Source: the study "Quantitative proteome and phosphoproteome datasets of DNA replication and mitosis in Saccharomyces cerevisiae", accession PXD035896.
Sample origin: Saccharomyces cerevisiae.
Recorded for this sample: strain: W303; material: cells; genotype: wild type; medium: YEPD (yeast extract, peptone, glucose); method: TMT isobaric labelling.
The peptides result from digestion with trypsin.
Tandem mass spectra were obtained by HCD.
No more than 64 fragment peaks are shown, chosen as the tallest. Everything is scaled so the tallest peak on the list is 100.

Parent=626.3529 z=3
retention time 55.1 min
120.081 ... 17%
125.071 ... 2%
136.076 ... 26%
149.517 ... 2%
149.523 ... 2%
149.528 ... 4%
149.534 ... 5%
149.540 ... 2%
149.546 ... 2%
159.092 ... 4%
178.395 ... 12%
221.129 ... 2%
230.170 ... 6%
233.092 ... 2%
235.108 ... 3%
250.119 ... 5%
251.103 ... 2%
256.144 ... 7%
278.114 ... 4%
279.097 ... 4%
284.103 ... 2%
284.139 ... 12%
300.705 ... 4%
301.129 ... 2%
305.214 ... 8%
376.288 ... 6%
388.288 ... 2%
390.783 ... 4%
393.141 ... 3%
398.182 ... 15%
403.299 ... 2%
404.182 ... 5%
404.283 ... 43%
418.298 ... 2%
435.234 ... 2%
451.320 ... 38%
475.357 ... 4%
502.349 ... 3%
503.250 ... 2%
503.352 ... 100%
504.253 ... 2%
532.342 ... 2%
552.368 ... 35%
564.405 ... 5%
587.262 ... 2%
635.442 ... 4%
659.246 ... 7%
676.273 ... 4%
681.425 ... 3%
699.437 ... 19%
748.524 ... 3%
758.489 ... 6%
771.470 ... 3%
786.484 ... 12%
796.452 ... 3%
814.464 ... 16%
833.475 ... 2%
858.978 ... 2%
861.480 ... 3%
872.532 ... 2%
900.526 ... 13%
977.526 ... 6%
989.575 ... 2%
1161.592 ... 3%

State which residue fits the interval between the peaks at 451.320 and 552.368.
The distance between the peaks is 101.048, which fits the residue mass of threonine (T), 101.048.

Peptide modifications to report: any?
Yes, namely a TMTpro tag on the N-terminus and a TMTpro tag on K10.

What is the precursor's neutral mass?
The neutral mass is 1876.037 Da, from (m/z − 1.00728) × 3.

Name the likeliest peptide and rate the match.
[TMTpro]-VVPWNYDFTK[TMTpro] (99%)

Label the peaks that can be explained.
| m/z | ion |
|---|---|
| 120.081 | imm F |
| 136.076 | imm Y |
| 159.092 | imm W |
| 250.119 | int(NY-CO) |
| 251.103 | int(YD-CO) |
| 256.144 | int(PW-CO) |
| 278.114 | int(NY) |
| 279.097 | int(YD) |
| 284.139 | int(PW) |
| 301.129 | int(WN) |
| 305.214 | whole tag |
| 376.288 | a(1) |
| 393.141 | int(NYD) |
| 398.182 | int(PWN) |
| 404.283 | b(1) |
| 451.320 | y(1) |
| 475.357 | a(2) |
| 503.352 | b(2) |
| 552.368 | y(2) |
| 676.273 | int(PWNYD) |
| 681.425 | y(3)-H2O |
| 699.437 | y(3) |
| 758.489 | a(4) |
| 786.484 | b(4) |
| 796.452 | y(4)-H2O |
| 814.464 | y(4) |
| 872.532 | a(5) |
| 900.526 | b(5) |
| 977.526 | y(5) |
| 1161.592 | b(7)-NH3 |

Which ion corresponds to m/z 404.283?
That's b(1) at m/z 404.283, in other words the first residue (V), charge 1+.

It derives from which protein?
Multifunctional protein URA2 (URA2, P07259), residues 253 to 262.